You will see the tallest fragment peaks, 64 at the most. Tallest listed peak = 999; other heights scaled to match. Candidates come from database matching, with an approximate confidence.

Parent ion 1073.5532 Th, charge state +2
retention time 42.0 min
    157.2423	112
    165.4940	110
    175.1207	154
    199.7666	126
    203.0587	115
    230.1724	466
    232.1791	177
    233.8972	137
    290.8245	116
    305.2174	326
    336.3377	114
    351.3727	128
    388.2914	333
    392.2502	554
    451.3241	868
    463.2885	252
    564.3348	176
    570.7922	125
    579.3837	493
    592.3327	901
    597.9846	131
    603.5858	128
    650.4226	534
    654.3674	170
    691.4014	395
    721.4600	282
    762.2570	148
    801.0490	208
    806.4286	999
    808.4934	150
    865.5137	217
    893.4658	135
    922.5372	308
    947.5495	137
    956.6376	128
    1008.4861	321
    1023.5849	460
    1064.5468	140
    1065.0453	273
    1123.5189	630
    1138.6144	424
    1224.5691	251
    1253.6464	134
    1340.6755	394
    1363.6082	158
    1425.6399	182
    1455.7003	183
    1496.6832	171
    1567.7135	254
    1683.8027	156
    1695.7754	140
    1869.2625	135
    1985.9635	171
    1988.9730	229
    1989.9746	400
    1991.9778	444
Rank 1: [TMTpro]-SAEVDSDDTGGSAAQK[TMTpro] - 99%
Modified residues: a TMTpro tag on the N-terminus and a TMTpro tag on K16
Chemical formula: C75[13C]14H146N20[15N]4O36
Monoisotopic mass: 2145.0683 Da
Bonds covered: 15 of 15
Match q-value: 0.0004
Protein's organism: Mus musculus
Peak labels:
806.43 b5
592.33 b3
451.32 y1
1123.52 b8
392.25 b1
650.42 y3
579.38 y2
1023.58 y8
1138.61 y9
691.40 b4
1340.68 y11
305.22 cleaved tag
1008.49 b7
922.54 y7
721.46 y4
1065.05 precursor-NH3++
1567.71 b14
463.29 b2
1224.57 b9
865.51 y6
1455.70 y12
1425.64 b12
564.33 a3
1496.68 b13
1683.80 y14
808.49 y5
1695.78 b15
1064.55 precursor-H2O++
893.47 b6
1253.65 y10

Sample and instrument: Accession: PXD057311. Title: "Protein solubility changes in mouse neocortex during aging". Sampled organism(s): Mus musculus. Sample conditions: run type: fraction series; material: neocortex; fraction: basic pH fraction 30. Digestion of the proteins employed trypsin. Fragmentation was carried out by HCD, with Orbitrap Exploris 480 as the instrument.